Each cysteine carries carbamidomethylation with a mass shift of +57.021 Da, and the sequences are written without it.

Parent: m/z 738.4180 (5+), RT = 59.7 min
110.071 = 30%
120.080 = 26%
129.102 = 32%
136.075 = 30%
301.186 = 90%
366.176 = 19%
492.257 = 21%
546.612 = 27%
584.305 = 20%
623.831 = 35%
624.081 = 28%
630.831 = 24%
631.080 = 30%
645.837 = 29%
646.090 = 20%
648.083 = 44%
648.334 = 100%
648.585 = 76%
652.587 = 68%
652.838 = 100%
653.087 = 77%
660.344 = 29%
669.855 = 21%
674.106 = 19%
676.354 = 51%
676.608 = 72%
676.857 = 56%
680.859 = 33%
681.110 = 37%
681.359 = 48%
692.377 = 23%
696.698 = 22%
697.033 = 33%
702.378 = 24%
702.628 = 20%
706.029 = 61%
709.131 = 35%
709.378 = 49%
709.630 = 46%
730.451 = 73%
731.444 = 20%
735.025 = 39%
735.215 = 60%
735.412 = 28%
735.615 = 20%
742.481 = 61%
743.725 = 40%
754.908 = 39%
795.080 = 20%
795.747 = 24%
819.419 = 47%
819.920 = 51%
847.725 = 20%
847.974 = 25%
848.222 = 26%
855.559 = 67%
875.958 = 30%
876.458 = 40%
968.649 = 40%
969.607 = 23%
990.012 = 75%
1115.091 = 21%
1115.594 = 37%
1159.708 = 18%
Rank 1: SRPDRPKPVSPPCYIIDHIPGHSLLLSIKLPGK (0.90)
Modifications: only the fixed ones | Formula: C168H275N47O44S | Theoretical neutral mass: 3687.0447 Da | Precursor error: +2.4 ppm | Explained intensity: 40% | Bonds covered: 12 of 32 | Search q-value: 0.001 | Organism: Saccharomyces cerevisiae
Interpreted peaks: {"immonium H": 110.071, "y1-H2O": 129.102, "immonium Y": 136.075, "y3": 301.186, "IDH internal": 366.176, "b13³⁺": 492.257, "b14³⁺": 546.612, "b15³⁺": 584.305, "b17³⁺": 660.344, "b18³⁺": 706.029, "b6": 709.378, "y14²⁺": 730.451, "y7": 742.481, "b19³⁺": 743.725, "b21³⁺": 795.080, "b14²⁺": 819.419, "b14²⁺ isotope": 819.920, "y8": 855.559, "b15²⁺": 875.958, "b15²⁺ isotope": 876.458, "y9": 968.649, "b17²⁺": 990.012, "b19²⁺": 1115.091, "b19²⁺ isotope": 1115.594}

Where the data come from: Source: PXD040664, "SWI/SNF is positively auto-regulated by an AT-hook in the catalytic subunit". The sample was sourced from Saccharomyces cerevisiae. Recorded for this sample: material: purified SWI/SNF complex bound to nucleosomes; treatment: BS3 crosslinking; dose: 115 uM BS3; time: 2 h crosslinking. Digestion of the proteins employed trypsin. Fragmentation: HCD; instrument: LTQ Orbitrap Elite.